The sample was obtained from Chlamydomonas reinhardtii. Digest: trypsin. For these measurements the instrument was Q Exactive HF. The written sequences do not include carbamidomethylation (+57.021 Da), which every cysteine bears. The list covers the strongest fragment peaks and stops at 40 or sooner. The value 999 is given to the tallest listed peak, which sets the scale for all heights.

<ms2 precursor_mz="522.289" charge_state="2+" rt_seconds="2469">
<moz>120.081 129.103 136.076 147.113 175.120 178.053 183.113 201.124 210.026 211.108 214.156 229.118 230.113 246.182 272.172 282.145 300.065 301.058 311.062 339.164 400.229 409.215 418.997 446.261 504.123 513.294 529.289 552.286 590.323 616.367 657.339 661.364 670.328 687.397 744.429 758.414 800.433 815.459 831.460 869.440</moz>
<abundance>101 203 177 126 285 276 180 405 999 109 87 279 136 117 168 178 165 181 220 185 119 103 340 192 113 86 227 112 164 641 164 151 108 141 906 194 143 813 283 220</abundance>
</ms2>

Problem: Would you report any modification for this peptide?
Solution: Nope.

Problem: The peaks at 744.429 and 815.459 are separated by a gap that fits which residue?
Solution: The distance between the peaks is 71.030, which fits the residue mass of alanine (A), 71.037.

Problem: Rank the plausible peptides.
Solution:
#1 EVAGAGLAEVK 99%

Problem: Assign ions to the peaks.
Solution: 129.103: y1-H2O; 147.113: y1; 201.124: a2; 211.108: b2-H2O; 229.118: b2; 246.182: y2; 282.145: b3-H2O; 339.164: b4-H2O; 446.261: y4; 616.367: y6; 687.397: y7; 744.429: y8; 815.459: y9